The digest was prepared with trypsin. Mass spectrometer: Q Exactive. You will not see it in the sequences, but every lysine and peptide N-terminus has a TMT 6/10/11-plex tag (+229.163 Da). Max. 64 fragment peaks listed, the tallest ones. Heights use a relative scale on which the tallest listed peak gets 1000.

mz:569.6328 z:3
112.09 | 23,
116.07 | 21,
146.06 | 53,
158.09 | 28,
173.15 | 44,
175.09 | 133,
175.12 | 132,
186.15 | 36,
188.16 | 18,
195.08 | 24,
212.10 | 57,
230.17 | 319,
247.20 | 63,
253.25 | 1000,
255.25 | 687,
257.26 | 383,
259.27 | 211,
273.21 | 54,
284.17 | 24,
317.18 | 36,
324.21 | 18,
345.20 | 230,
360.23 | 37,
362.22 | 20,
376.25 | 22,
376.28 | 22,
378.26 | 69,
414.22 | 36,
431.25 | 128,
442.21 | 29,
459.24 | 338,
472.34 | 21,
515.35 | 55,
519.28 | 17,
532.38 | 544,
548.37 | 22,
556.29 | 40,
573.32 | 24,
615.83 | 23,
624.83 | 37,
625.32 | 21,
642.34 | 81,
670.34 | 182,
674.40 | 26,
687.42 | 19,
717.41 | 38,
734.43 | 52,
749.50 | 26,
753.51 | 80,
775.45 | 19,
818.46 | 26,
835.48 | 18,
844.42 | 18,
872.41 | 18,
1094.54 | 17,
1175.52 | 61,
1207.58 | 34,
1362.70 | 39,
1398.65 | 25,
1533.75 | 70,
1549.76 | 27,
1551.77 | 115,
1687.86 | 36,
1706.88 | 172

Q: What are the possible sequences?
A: DNPNW(ox)TSDKR
P(correct): 0.90
Other candidates: none in contention

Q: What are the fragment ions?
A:
- y1, 175.12
- y2, 532.38
- y3++, 324.21
- y4, 734.43
- y5, 835.48
- y6++, 519.28
- y8++, 624.83
- y9, 1362.70
- b1, 345.20
- b2, 459.24
- b3, 556.29
- b4, 670.34
- b5, 872.41
- b8, 1175.52
- y1-NH3, 158.09
- y2-NH3, 515.35
- y4-NH3, 717.41
- y5-NH3, 818.46
- y8-H2O++, 615.83
- b2-NH3, 442.21
- a2, 431.25
- a4, 642.34
- a5, 844.42
- parent, 1706.88
- immonium R-NH3, 112.09
- whole tag, 230.17

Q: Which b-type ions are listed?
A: b1, b2, b3, b4, b5 and b8.

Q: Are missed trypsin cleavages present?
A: 1 in total, after K9.

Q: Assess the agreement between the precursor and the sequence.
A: Error in ppm: -1.4 (calculated m/z 569.6336).